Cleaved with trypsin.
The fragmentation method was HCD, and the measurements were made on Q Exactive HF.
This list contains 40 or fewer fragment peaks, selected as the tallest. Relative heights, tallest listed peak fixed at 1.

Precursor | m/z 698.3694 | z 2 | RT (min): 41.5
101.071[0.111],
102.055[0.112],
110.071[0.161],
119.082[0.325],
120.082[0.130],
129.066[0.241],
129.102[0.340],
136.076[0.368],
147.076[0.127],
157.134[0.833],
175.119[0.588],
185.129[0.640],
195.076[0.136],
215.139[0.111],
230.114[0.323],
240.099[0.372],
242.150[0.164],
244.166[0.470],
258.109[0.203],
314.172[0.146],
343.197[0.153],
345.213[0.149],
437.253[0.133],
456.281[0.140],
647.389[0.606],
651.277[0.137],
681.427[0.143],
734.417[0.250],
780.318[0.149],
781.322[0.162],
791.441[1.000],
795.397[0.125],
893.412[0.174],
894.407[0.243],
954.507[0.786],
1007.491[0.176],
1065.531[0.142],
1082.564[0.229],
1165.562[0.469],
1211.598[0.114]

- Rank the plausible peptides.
  ALEQYGSPIYVR (confidence 99%)

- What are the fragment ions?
  y1 175.12, y3 437.25, y5 647.39, y6 734.42, y7 791.44, y8 954.51, y9 1082.56, y10 1211.60, b2 185.13, b3 314.17, y9-NH3 1065.53, a2 157.13, int. EQ-CO 230.11, int. EQ-H2O 240.10, int. EQ 258.11, imm Q 101.07, imm E 102.06, imm Y 136.08

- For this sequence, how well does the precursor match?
  Compared with the calculated m/z (698.3670), the error amounts to +3.5 ppm.

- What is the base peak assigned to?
  The peak at m/z 791.441 is the ion y7, which here means the last 7 residues (GSPIYVR), charge 1+.

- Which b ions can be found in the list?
  b2 and b3.